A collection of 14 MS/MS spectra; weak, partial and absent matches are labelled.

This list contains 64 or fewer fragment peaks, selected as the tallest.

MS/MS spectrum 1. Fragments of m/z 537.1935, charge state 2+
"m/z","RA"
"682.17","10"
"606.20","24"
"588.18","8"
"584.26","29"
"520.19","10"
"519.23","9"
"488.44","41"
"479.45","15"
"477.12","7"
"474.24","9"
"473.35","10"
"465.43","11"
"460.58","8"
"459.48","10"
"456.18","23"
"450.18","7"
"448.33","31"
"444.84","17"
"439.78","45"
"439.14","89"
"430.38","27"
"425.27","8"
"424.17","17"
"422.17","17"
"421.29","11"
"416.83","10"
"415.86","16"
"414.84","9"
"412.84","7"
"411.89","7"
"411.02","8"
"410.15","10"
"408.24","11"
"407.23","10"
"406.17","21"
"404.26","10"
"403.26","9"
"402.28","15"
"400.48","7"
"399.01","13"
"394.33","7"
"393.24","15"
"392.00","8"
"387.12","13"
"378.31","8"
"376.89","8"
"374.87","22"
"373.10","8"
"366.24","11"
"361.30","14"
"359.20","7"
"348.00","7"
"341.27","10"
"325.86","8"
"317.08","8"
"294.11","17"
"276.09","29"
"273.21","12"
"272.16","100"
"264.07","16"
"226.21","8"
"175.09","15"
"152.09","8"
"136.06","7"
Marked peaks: y1 at 175.09 | y2 at 272.16 | y3 at 439.14 | y5 at 682.17 | b3 at 392.00 | b4 at 520.19 | y3-H3PO4 at 341.27 | y4-H3PO4 at 456.18 | y5-H3PO4 at 584.26 | b3-H3PO4 at 294.11 | b4-H3PO4 or y3-NH3 at 422.17 | p-H3PO4(2+) at 488.44
Top hit: SS[Phospho]HKDS[Phospho]PR [likely, 65%]; else S[Phospho]SHKDS[Phospho]PR [unlikely, 35%]

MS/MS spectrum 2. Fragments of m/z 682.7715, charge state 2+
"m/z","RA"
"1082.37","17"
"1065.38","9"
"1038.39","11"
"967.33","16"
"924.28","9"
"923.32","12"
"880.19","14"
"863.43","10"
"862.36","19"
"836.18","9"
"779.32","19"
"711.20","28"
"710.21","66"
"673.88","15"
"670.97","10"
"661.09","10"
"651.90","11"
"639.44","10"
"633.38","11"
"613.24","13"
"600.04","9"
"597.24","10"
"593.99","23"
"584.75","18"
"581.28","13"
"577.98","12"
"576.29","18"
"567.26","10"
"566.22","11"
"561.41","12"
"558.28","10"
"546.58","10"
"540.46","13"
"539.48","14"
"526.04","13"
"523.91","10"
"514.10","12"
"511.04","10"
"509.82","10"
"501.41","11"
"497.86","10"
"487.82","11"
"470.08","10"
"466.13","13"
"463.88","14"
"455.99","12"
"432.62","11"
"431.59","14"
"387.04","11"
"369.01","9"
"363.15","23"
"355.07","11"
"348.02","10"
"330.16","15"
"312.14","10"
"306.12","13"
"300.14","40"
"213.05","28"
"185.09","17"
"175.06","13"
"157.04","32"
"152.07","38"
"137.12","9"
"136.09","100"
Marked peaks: y1 at 175.06 | y3 at 363.15 | y4 at 526.04 | y5 at 613.24 | y6 at 710.21 | y9 at 1065.38 | y11(2+) at 639.44 | b2 at 185.09 | b3 at 300.14 | b4 at 387.04 | y7-H3PO4 at 779.32 | y9-H3PO4 at 967.33 | y10-H3PO4 at 1082.37 | b4-H2O at 369.01 | b5-H2O at 470.08 | a2 at 157.04 | p-H2O(2+) at 673.88 | imm. Y at 136.09 | y6 M+1 at 711.20
Top hit: SPDSTS[Phospho]PSYSTR [probable, 95%]
Modified residues: phosphorylation on S6; Theoretical neutral mass: 1363.5293 Da; Backbone bonds with an ion: 9 of 11

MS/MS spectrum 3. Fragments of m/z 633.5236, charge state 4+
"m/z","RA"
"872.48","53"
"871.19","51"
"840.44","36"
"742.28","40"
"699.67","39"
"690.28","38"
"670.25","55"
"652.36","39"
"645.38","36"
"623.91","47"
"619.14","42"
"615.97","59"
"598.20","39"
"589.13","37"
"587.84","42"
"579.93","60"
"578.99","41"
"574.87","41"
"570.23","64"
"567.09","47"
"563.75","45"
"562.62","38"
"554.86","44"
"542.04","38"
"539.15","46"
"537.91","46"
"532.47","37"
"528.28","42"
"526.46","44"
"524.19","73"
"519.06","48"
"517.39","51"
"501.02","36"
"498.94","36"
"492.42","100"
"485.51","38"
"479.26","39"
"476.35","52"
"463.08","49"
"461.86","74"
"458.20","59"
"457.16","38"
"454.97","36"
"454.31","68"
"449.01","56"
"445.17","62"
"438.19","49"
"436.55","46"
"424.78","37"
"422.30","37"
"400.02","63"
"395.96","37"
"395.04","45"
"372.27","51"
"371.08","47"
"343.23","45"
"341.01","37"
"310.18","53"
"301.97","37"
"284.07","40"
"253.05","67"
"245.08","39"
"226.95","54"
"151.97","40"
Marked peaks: y3 at 372.27 | y4 at 539.15 | y7 at 840.44 | b2 at 253.05 | b4 at 457.16 | b5 at 570.23
Top hit: DHFGLEGDEESTMLEDSVS[Phospho]PKK selected as M+1 [possible, 55%]; else DHFGLEGDEES[Phospho]TMLEDSVSPKK selected as M+1 [unlikely, 25%]; else DHFGLEGDEEST[Phospho]MLEDSVSPKK selected as M+1 [unlikely, 10%]; else DHFGLEGDEESTMLEDS[Phospho]VSPKK selected as M+1 [unlikely, 5%]

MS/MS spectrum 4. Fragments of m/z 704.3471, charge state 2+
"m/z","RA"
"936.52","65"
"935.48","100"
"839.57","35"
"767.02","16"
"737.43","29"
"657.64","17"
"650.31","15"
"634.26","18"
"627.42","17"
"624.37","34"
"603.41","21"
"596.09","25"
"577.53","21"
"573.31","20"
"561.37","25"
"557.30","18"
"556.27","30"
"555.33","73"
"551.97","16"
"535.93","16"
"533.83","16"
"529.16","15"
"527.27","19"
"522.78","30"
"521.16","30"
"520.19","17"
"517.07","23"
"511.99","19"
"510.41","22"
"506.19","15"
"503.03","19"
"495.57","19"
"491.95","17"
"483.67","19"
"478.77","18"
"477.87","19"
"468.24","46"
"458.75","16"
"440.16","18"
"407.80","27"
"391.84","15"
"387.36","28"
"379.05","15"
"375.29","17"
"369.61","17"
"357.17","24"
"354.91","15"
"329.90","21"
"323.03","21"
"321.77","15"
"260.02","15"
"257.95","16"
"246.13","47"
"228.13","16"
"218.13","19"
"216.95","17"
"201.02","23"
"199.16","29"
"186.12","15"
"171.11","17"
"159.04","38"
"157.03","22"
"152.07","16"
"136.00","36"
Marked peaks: y3 at 387.36 | y5 at 555.33 | y8 at 936.52 | b2 at 159.04 | b3 at 246.13 | b4 at 375.29 | b6 at 573.31 | y6-H3PO4 at 624.37 | y7-H3PO4 at 737.43 | y9-H3PO4 at 935.48 | b3-H2O at 228.13 | b4-H2O at 357.17 | a3 at 218.13 | y5 M+1 at 556.27
Top hit: TGSEPTLS[Phospho]PALVR [confident, 98%]
Modified residues: phosphorylation on S8; Theoretical neutral mass: 1406.6807 Da; Backbone bonds with an ion: 7 of 12

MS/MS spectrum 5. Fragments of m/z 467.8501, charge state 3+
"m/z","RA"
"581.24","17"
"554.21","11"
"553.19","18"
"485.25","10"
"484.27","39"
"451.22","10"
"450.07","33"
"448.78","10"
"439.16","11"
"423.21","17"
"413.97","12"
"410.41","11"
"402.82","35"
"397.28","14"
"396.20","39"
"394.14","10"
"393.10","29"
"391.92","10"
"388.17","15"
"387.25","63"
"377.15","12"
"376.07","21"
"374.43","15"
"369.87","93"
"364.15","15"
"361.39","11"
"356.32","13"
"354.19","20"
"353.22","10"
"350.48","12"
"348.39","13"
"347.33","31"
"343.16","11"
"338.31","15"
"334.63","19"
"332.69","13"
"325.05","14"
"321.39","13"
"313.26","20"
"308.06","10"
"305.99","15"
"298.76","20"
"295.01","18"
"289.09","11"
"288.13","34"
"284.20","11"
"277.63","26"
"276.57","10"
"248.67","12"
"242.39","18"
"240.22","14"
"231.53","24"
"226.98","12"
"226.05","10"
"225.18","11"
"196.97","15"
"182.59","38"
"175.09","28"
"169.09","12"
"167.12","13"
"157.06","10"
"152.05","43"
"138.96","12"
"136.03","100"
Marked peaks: y1 at 175.09 | y2 at 288.13 | y3 at 387.25 | y4 at 484.27 | b5(2+) at 376.07 | b3-H3PO4 at 393.10 | imm. Y at 136.03 | y3 M+1 at 388.17 | b3-H3PO4 M+1 at 394.14 | y4 M+1 at 485.25
Top hit: S[Phospho]RS[Phospho]PYS[Phospho]PVLR [probable, 90%]; else SRS[Phospho]PY[Phospho]S[Phospho]PVLR [unlikely, 5%]
Modified residues: phosphorylation on S1, phosphorylation on S3 and phosphorylation on S6; Theoretical neutral mass: 1400.5292 Da; Backbone bonds with an ion: 5 of 9

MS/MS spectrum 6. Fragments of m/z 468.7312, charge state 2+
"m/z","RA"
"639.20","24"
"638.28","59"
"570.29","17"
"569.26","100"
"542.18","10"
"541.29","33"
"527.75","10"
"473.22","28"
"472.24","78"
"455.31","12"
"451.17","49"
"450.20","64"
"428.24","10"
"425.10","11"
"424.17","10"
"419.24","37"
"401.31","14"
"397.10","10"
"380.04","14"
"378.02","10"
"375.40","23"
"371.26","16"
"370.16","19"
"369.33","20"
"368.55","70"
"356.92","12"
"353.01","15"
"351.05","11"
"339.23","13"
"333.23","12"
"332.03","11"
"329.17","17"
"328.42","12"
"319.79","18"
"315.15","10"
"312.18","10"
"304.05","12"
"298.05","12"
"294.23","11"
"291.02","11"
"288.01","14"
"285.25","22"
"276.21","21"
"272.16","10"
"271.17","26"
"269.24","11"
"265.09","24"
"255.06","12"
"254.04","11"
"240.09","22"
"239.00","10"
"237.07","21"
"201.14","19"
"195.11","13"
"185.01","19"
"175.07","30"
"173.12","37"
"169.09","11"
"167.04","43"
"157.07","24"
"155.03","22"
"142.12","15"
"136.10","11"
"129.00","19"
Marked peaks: y1 at 175.07 | y2 at 288.01 | y4 at 472.24 | y6(2+) at 368.55 | b2 at 201.14 | b3 at 298.05 | y1-H2O at 157.07 | y5-H3PO4 at 541.29 | y6-H3PO4 at 638.28 | a2 at 173.12 | y4 M+1 at 473.22 | y5-H3PO4 M+1 at 542.18
Top hit: LSPS[Phospho]PSLR [confident, 98%]
Modified residues: phosphorylation on S4; Theoretical neutral mass: 935.4477 Da; Backbone bonds with an ion: 5 of 7

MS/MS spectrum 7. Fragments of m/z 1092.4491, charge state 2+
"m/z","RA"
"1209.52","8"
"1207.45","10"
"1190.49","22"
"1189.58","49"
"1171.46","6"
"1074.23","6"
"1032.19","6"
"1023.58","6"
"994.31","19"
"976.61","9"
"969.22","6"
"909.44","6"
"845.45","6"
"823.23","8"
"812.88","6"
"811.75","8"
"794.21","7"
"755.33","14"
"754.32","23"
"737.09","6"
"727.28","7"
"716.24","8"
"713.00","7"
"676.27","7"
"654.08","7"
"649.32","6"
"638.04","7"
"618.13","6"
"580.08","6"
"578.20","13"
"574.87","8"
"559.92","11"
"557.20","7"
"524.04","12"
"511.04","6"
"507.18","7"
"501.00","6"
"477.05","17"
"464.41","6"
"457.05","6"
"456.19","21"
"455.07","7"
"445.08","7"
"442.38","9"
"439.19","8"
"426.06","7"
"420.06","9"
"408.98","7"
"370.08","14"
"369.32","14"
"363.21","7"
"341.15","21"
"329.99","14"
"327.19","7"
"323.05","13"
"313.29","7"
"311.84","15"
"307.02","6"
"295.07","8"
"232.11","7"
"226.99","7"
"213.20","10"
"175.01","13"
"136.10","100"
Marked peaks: -
Top hit: no reliable match

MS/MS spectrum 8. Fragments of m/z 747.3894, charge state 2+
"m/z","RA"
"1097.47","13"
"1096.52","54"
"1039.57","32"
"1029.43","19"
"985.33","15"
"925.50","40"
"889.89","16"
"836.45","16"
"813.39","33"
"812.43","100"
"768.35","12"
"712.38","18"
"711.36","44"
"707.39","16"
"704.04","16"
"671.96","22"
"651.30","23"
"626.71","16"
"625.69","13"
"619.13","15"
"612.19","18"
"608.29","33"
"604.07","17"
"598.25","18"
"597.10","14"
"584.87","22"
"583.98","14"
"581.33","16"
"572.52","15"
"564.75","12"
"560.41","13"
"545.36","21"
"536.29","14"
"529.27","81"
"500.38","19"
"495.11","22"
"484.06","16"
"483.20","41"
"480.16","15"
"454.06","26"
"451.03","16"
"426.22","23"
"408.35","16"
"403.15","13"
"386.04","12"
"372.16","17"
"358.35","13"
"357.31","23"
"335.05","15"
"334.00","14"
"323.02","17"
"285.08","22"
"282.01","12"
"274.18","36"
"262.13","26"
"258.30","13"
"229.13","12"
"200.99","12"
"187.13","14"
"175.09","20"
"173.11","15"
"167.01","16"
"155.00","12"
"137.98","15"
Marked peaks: y1 at 175.09 | y2 at 262.13 | y5 at 529.27 | b2 at 187.13 | b4 at 357.31 | y6-H3PO4 at 598.25 | y7-H3PO4 at 711.36 | y8-H3PO4 at 812.43 | y9-H3PO4 at 925.50 | y10-H3PO4 at 1039.57 | y11-H3PO4 at 1096.52 | b3-H2O at 282.01 | b5-NH3 at 454.06 | y7-H3PO4 M+1 at 712.38 | y8-H3PO4 M+1 at 813.39 | y11-H3PO4 M+1 at 1097.47
Top hit: VSIGNITLS[Phospho]PAVSR [probable, 95%]
Modified residues: phosphorylation on S9; Theoretical neutral mass: 1492.7651 Da; Backbone bonds with an ion: 5 of 13

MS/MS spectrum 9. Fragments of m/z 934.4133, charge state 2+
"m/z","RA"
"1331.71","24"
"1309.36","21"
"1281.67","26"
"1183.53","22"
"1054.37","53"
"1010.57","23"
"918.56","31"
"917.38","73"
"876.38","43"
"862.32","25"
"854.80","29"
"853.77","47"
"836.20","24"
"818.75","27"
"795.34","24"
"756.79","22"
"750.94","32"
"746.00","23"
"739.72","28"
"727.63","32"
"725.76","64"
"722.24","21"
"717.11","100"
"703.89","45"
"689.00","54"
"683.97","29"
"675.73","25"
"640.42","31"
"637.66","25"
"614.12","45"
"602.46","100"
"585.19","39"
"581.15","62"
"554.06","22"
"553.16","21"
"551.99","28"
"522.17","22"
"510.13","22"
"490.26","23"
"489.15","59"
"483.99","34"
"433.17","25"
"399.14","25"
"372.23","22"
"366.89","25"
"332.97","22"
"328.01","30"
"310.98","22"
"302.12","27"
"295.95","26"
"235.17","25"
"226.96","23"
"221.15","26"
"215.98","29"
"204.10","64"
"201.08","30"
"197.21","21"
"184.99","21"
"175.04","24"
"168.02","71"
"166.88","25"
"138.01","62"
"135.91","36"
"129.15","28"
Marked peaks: y1 at 175.04 | y5 at 489.15 | y6 at 602.46 | y7 at 717.11 | y9 at 917.38 | y10 at 1054.37 | y11 at 1183.53 | b15(2+) at 818.75 | y14-H3PO4(2+) at 725.76 | b3-H2O or y3-NH3 at 302.12 | b11-H3PO4(2+) or y6-NH3 at 585.19 | y5 M+1 at 490.26 | y9 M+1 at 918.56
Top hit: GFDTS[Phospho]PEHSLDLGISGR [likely, 70%]; else GFDT[Phospho]SPEHSLDLGISGR [unlikely, 30%]

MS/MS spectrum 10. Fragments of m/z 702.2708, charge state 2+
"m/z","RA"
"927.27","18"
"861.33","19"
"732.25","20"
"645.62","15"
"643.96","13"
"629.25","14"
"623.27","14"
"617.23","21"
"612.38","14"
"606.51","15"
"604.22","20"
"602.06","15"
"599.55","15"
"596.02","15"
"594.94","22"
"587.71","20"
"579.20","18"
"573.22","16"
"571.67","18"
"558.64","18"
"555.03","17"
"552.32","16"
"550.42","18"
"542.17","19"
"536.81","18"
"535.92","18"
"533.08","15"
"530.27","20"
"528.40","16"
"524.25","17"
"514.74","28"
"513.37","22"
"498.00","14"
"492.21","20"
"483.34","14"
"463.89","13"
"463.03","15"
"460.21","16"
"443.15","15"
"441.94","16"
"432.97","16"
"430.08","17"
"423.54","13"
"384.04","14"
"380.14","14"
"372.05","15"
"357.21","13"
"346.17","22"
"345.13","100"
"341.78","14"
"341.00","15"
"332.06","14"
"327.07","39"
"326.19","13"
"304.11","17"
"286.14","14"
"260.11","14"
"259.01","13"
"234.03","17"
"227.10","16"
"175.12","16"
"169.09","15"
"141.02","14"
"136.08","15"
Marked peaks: y1 at 175.12 | y2 at 304.11 | y4 at 530.27 | y5 at 617.23 | y6 at 732.25 | y7 at 861.33 | b3 at 430.08 | y2-H2O at 286.14 | b3-H3PO4 at 332.06 | b6-H3PO4(2+) at 345.13
Top hit: FDS[Phospho]LEDSPEER [confident, 99%]
Modified residues: phosphorylation on S3; Theoretical neutral mass: 1402.5290 Da; Backbone bonds with an ion: 7 of 10

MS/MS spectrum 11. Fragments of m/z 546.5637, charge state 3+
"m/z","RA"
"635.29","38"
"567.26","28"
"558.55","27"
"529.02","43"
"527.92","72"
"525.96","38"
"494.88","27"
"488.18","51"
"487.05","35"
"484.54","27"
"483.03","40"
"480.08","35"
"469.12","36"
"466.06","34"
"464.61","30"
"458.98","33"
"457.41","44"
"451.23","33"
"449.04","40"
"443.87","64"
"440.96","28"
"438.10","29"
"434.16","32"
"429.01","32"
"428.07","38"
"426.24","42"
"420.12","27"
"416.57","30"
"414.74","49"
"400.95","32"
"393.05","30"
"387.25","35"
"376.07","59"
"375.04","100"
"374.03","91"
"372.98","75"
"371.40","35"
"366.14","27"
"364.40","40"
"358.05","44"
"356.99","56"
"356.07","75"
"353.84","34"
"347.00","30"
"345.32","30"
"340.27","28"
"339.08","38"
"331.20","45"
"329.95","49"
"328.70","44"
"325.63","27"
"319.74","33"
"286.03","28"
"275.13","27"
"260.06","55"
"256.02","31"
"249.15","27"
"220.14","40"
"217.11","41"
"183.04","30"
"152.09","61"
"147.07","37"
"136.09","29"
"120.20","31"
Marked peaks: -
Top hit: unidentified

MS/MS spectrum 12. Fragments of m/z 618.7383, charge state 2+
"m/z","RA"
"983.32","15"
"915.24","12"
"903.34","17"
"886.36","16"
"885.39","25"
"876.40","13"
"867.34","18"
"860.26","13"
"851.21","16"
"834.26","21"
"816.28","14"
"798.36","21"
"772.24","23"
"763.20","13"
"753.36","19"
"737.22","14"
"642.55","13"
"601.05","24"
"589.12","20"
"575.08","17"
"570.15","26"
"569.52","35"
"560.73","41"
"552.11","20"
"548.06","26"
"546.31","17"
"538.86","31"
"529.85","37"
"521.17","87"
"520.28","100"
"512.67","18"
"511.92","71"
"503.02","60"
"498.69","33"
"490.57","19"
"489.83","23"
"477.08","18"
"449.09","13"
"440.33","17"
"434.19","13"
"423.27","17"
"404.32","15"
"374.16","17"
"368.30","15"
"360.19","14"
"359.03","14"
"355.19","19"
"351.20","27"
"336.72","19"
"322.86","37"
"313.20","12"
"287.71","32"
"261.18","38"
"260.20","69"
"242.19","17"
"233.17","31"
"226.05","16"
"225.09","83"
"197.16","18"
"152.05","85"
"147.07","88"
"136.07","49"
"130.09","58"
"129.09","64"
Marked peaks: y1 at 147.07 | y2 at 260.20 | y3 at 423.27 | y4 at 520.28 | b4 at 449.09 | y1-H2O at 129.09 | y2-H2O at 242.19 | b4-H3PO4 at 351.20 | b8-H3PO4(2+) at 440.33 | p-H3PO4(2+) at 569.52 | imm. Y at 136.07
Top hit: HS[Phospho]GSTS[Phospho]PYLK [possible, 55%]; else HSGS[Phospho]TS[Phospho]PYLK [unlikely, 25%]; else HS[Phospho]GST[Phospho]SPYLK [unlikely, 10%]

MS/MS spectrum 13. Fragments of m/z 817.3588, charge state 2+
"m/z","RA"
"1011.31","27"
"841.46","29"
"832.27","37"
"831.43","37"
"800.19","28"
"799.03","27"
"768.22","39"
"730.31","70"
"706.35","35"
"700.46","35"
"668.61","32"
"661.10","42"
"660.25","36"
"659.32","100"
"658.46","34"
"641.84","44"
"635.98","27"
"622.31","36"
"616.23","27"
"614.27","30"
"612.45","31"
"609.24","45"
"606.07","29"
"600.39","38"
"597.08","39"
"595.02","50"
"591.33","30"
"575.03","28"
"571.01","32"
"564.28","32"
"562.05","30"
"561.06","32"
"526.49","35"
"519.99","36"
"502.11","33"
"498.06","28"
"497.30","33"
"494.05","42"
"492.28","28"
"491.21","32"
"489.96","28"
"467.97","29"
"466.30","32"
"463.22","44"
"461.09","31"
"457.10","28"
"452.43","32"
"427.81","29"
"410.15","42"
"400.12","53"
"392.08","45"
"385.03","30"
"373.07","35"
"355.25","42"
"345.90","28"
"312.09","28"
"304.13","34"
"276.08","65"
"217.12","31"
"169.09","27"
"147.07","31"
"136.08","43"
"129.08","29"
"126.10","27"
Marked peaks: y4 at 392.08 | y5 at 463.22 | y7 at 659.32 | y8 at 730.31 | y9 at 831.43 | y1-H2O at 129.08 | b3-H2O at 304.13 | y1 or a2 at 147.07 | p-H3PO4(2+) at 768.22 | y7 M+1 at 660.25
Top hit: SSFS[Phospho]EGQTAPVASGTK [possible, 45%]; else S[Phospho]SFSEGQTAPVASGTK [unlikely, 35%]; else SS[Phospho]FSEGQTAPVASGTK [unlikely, 20%]

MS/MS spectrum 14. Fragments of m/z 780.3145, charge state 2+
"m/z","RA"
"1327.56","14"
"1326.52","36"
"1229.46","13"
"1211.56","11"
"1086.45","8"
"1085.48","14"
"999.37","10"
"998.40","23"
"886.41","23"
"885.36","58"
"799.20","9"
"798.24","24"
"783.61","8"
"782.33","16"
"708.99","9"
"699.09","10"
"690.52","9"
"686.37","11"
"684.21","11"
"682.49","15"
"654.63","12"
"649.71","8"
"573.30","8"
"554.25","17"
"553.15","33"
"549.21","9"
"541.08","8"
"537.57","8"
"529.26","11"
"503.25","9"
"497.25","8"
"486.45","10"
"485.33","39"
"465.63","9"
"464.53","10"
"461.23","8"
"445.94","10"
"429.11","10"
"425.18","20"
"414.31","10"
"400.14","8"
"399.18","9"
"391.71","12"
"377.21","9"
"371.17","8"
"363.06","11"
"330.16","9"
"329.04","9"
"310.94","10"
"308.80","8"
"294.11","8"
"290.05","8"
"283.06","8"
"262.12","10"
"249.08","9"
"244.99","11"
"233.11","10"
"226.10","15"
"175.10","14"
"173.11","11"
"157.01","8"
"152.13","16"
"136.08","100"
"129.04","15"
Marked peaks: y1 at 175.10 | y2 at 262.12 | y3 at 425.18 | y5 at 553.15 | y6 at 684.21 | y7 at 798.24 | y8 at 885.36 | y9 at 998.40 | y10 at 1085.48 | y12 at 1229.46 | y1-H2O at 157.01 | y13-H3PO4(2+) at 649.71 | b2-H3PO4 at 233.11 | b3-H3PO4 at 290.05 | b4-H3PO4 at 377.21 | y7 M+1 at 799.20 | y8 M+1 at 886.41 | y9 M+1 at 999.37 | y10 M+1 at 1086.45
Top hit: YS[Phospho]GSSLSNMGAYSR [probable, 90%]; else YSGS[Phospho]SLSNMGAYSR [unlikely, 10%]
Modified residues: phosphorylation on S2; Theoretical neutral mass: 1558.6123 Da; Backbone bonds with an ion: 10 of 13

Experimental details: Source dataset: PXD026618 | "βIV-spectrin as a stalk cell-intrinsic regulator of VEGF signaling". This one is from Mus musculus. Mass spectrometer used: Orbitrap Fusion Lumos. The fragment scans are low resolution (about ±0.5 m/z).